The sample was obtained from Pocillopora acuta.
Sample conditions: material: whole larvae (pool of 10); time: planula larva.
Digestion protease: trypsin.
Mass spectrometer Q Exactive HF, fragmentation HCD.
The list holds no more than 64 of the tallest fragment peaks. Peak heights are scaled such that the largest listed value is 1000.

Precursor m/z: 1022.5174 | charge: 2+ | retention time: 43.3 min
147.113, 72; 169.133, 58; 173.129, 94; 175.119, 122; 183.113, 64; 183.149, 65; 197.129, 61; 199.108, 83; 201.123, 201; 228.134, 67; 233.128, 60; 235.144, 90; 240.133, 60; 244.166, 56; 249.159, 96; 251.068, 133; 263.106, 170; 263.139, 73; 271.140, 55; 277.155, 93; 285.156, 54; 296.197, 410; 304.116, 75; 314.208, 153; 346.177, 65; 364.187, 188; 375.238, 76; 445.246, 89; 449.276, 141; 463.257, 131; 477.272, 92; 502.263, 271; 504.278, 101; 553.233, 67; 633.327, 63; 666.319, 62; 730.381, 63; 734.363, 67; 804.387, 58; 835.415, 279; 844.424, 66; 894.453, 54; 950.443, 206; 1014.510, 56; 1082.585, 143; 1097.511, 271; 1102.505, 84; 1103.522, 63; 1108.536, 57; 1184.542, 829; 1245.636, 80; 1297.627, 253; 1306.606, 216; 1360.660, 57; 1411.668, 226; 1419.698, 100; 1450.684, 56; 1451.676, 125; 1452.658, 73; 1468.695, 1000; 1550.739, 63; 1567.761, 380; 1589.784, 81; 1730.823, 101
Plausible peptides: {"ISLYVGNLSFDTTEESLR": "99%"}
Mods: none
Molecular formula: C90H142N22O32
Monoisotopic mass: 2043.0161 Da
Error: +2.1 ppm
Order taken from the database: I1-S2, T13-E14, S16-L17
Peaks accounted for: 173.129: a2, 175.119: y1, 183.113: b2-H2O, 201.123: b2, 228.134: internal NL, 235.144: internal YV-CO, 249.159: internal LY-CO, 263.139: internal YV, 271.140: internal VGN, 277.155: internal LY, 285.156: internal GNL, 296.197: b3-H2O, 314.208: b3, 346.177: internal SLY-H2O, 364.187: internal SLY, 375.238: y3, 449.276: a4, 463.257: internal SLYV, 477.272: b4, 504.278: y4, 730.381: b7-NH3, 734.363: y6, 835.415: y7, 950.443: y8, 1097.511: y9, 1184.542: y10, 1297.627: y11, 1411.668: y12, 1450.684: y13-H2O, 1451.676: y13-NH3, 1468.695: y13, 1550.739: y14-NH3, 1567.761: y14, 1730.823: y15